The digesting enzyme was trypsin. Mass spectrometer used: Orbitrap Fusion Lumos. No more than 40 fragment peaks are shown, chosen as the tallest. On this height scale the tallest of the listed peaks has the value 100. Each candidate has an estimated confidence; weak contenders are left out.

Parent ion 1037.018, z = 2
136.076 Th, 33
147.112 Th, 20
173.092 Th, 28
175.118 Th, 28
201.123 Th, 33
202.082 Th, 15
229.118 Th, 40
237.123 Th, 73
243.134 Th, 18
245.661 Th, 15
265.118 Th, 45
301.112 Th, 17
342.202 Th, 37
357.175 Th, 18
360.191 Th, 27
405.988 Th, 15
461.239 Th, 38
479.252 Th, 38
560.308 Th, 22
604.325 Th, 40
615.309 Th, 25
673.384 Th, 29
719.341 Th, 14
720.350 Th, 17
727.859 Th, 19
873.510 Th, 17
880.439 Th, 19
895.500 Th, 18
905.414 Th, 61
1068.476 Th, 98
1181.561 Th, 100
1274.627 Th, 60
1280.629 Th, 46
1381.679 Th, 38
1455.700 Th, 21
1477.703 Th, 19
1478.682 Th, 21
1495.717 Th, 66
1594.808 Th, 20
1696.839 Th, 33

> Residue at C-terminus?
Arginine, symbol R.

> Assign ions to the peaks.
175.118 → y1 +R
604.325 → y5
905.414 → y8 +GED
1068.476 → y9 +Y
1181.561 → y10 +I
1280.629 → y11 +V
1381.679 → y12 +T
1495.717 → y13 +N
265.118 → b2 +TY
479.252 → b4 +LT
1696.839 → b15
1477.703 → y13-H2O
1478.682 → y13-NH3
360.191 → b3-H2O
461.239 → b4-H2O
560.308 → b5-H2O
237.123 → a2
201.123 → int. TV
229.118 → int. DI
136.076 → Imm-Y

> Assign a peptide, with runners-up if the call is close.
1. TYLTVNTVIYGEDINAMR	near certain, 99%

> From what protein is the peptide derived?
Collagenase-like protease (CTM46_01955, A0A2D3LIF6), residues 65 to 82; the same sequence is also encoded elsewhere (other genes: 8).

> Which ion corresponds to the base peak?
You are looking at y10 at m/z 1181.561, which corresponds to the last 10 residues (IYGEDINAMR), charge 1+.

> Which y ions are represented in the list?
y1, y5, y8, y9, y10, y11, y12 and y13.

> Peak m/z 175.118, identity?
What appears at m/z 175.118 is y1, namely the last residue (R), charge 1+.